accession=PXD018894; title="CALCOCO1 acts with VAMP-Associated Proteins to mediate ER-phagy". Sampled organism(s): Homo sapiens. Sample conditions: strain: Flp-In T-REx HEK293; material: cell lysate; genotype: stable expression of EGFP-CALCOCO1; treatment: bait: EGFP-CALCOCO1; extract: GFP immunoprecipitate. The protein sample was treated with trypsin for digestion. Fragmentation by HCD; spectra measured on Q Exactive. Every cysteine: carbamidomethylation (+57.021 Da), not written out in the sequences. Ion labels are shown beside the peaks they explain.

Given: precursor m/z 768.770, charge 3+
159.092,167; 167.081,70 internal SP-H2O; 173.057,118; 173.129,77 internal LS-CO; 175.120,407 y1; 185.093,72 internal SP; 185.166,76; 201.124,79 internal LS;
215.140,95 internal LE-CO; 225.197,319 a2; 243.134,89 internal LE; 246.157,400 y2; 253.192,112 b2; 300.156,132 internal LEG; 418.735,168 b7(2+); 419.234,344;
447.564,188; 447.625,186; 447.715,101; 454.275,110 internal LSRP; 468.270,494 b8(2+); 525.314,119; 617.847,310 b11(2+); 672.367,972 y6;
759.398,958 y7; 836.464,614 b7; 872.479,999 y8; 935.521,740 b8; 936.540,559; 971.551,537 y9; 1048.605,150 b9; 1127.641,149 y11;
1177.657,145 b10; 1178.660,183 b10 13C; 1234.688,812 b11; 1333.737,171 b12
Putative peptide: [Delta:H(2)C(2)]-LLSRPQDVLEGVVLSPSLEAR 0.80